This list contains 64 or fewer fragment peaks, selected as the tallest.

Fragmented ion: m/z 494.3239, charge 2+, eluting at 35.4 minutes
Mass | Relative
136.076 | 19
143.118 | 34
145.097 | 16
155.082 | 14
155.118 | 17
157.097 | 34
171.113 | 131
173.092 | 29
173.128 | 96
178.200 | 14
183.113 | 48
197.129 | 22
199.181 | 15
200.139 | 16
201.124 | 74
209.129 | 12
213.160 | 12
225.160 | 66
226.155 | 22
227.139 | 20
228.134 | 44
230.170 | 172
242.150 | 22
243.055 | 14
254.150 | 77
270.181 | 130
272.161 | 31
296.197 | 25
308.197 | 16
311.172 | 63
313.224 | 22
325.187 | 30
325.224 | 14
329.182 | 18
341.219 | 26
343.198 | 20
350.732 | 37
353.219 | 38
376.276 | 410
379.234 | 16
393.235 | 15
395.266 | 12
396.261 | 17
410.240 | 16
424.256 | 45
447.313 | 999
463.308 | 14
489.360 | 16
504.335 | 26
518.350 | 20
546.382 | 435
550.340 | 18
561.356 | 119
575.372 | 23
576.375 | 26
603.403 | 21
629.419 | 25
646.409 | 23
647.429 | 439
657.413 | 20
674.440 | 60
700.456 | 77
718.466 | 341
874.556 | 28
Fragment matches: y1 376.276, y2 447.313, y3 546.382, y4 647.429, y5 718.466, y7 874.556, b2 171.113, b3 270.181, b4 341.219, y4-H2O 629.419, y5-H2O 700.456, y5-H2O++ 350.732, b5-H2O 424.256, a2 143.118, a4 313.224, int AT-CO 145.097, int AT-H2O 155.082, int GV 157.097, int AT 173.092, int TV-CO 173.128, int TV-H2O 183.113, int TV 201.124, int GVA 228.134, int VAT-H2O 254.150, int VAT 272.161, int GVAT 329.182, int ATVA 343.198, cleaved tag 230.170
Candidate: LGVATVAK[+229.1629] [very high, 99%]
Modifications: a TMT 6/10/11-plex tag on K8; Share of listed intensity explained: 81%; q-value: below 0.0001; Organism: Mus musculus; Neutral mass: 986.633 Da

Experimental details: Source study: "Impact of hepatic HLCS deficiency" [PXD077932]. Source species: Mus musculus. Recorded for this sample: run type: fraction series; material: liver; genotype: Hlcs floxed; time: 24 h fasted; tmt mix: eGFP-injected control and iCre-injected Hlcs liver knockout; fraction: 14. The digesting enzyme was trypsin. The mass spectrometer used was Orbitrap Fusion Lumos, with HCD as the fragmentation method.